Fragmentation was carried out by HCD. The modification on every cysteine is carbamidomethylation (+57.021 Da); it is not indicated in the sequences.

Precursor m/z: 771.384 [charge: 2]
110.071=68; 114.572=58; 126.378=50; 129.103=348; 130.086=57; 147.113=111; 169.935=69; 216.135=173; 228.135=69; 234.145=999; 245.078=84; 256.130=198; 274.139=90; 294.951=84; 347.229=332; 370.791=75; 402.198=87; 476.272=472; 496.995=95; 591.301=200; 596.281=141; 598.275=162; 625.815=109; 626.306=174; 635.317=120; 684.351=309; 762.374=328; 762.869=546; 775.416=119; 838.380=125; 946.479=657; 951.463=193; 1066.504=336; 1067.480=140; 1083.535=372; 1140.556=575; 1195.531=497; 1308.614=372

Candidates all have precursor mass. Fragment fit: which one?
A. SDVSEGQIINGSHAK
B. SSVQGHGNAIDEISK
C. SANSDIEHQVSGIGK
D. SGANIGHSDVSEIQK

Which one? B, SSVQGHGNAIDEISK. The b and y ions that match come to 1 for A, 19 for B, 2 for C and 1 for D.

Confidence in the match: 0.99
Ion assignments: 234.145: y2 | 946.479: y9 | 1140.556: y11 | 762.869: prec-17^2 | 1195.531: b12 | 476.272: y4 | 1308.614: b13 | 1083.535: y10 | 129.103: y1-18 | 1066.504: b11 | 347.229: y3 | 762.374: prec-18^2 | 684.351: y13^2 | 591.301: y5 | 256.130: b3-18 | 951.463: b10 | 626.306: y12-17^2 | 216.135: y2-18 | 598.275: b12^2 | 596.281: b6 | 838.380: b9 | 775.416: y7 | 147.113: y1 | 625.815: y12-18^2 | 274.139: b3 | 402.198: b4 | 245.078: int DE | 228.135: int VQ | 110.071: immonium H | 130.086: y1-17